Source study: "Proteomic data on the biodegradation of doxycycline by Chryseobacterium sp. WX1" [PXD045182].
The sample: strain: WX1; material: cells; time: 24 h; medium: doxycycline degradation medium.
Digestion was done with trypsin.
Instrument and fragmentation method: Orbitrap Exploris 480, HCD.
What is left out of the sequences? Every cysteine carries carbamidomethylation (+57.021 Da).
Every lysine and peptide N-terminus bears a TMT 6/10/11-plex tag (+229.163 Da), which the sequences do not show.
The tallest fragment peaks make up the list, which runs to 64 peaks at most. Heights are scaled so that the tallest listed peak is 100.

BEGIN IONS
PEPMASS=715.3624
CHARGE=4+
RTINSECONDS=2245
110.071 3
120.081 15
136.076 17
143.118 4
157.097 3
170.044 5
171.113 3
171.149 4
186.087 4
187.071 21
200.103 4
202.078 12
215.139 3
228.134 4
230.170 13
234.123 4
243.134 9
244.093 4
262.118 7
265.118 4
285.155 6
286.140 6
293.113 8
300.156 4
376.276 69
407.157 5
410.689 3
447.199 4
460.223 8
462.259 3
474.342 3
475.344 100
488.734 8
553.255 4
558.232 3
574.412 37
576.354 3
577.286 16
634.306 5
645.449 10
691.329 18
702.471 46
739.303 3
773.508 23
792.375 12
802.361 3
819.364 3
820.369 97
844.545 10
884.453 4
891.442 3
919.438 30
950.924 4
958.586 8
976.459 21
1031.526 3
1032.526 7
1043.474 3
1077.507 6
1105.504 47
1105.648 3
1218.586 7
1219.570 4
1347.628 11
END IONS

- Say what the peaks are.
  475.344 y2, 820.369 b6, 376.276 y1, 1105.504 b9, 702.471 y5, 574.412 y3, 919.438 b7, 773.508 y6, 976.459 b8, 187.071 GE internal, 691.329 b5, 136.076 Imm-Y, 577.286 b3, 120.081 Imm-F, 230.170 tag ion, 792.375 a6, 1347.628 b11, 844.545 y7, 645.449 y4, 243.134 EL internal, 293.113 EY internal, 958.586 y8, 1218.586 b10, 262.118 NF internal, 1077.507 a9, 286.140 GEV internal, 634.306 b4, 407.157 YEN internal, 447.199 NFNA internal, 265.118 EY-CO internal, 244.093 EN internal, 143.118 AV-CO internal, 234.123 NF-CO internal, 300.156 GEL internal, 228.134 GAV internal, 186.087 NA internal, 200.103 AAG internal, 215.139 EL-CO internal, 891.442 a7, 157.097 VG internal, 171.113 AV internal, 1105.648 y9, 802.361 b6-H2O, 462.259 b2

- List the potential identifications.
  TMDGGEVGELEYENFNAAGAVVK
Assignment confidence: near certain

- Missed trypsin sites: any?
  No missed sites.

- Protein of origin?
  Peptidase T (pepT, A0AAD0YWT4, Chryseobacterium indologenes), residues 207 to 229 (not unique: other genes encoding it, 1).